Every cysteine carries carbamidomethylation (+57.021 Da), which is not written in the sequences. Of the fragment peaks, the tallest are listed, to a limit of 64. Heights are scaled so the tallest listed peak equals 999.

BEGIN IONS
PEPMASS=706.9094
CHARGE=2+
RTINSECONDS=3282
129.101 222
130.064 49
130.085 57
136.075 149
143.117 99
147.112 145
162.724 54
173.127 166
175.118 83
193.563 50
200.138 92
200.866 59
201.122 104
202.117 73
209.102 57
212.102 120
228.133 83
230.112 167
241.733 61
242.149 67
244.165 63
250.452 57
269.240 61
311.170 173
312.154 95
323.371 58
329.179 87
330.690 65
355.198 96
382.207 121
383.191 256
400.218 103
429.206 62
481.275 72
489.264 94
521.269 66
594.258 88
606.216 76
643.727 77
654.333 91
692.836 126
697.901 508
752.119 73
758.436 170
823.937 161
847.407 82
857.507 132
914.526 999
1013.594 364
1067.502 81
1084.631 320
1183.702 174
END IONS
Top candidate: QTVAVGVIK[Formyl]NVEK - high, 90%
Modified residues: formylation on K9; Formula: C62H109N17O20; Error: +0.5 ppm; Share of listed intensity explained: 69%; Backbone bonds with an ion: 8 of 12; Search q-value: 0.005; Species: Homo sapiens; Measured neutral mass: 1411.804 Da
Peak identities:
| m/z | ion |
|---|---|
| 129.10 | y1-H2O |
| 130.09 | y1-NH3 |
| 147.11 | y1 |
| 173.13 | internal TV-CO |
| 201.12 | internal TV |
| 202.12 | a2 |
| 212.10 | b2-H2O |
| 228.13 | internal AVG |
| 230.11 | b2 |
| 311.17 | b3-H2O |
| 312.15 | b3-NH3 |
| 329.18 | b3 |
| 382.21 | b4-H2O |
| 383.19 | b4-NH3 |
| 400.22 | b4 |
| 481.28 | b5-H2O |
| 489.26 | y4 |
| 697.90 | parent-H2O²⁺ |
| 758.44 | y6 |
| 857.51 | y7 |
| 914.53 | y8 |
| 1013.59 | y9 |
| 1084.63 | y10 |
| 1183.70 | y11 |

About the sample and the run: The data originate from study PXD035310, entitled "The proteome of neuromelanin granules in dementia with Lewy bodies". In terms of species, the sample is from Homo sapiens. Proteins were digested with trypsin. Fragmentation was carried out by HCD, with Orbitrap Fusion Lumos as the instrument.